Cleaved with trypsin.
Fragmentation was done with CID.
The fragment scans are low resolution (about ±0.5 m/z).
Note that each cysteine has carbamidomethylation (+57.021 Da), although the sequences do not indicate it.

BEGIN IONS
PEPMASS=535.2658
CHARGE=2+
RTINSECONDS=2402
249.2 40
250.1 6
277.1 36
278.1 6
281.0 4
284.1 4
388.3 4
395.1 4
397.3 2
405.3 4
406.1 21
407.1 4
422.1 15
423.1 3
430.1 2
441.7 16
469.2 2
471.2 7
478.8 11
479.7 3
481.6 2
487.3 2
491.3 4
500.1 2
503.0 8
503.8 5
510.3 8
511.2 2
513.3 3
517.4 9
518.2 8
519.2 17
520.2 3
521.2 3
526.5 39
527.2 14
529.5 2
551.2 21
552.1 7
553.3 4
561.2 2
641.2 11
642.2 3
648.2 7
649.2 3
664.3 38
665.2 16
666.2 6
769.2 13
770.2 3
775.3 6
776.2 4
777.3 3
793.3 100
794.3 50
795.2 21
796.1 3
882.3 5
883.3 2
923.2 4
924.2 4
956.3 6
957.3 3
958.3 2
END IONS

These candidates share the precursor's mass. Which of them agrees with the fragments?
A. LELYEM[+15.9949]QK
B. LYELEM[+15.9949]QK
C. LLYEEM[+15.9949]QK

Option B, LYELEM[+15.9949]QK. Matching b and y ions: 8 for A, 13 for B and 8 for C.

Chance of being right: 99%
Marked peaks: 249.2 (a2), 277.1 (b2), 406.1 (b3), 407.1 (b3 M+1), 422.1 (y3), 423.1 (y3 M+1), 478.8 (y7(2+)), 519.2 (b4), 520.2 (b4 M+1), 526.5 (precursor-18(2+)), 527.2 (precursor-17(2+)), 551.2 (y4), 552.1 (y4 M+1), 648.2 (b5), 649.2 (b5 M+1), 664.3 (y5), 665.2 (y5 M+1), 775.3 (y6-18), 793.3 (y6), 794.3 (y6 M+1), 956.3 (y7), 957.3 (y7 M+1)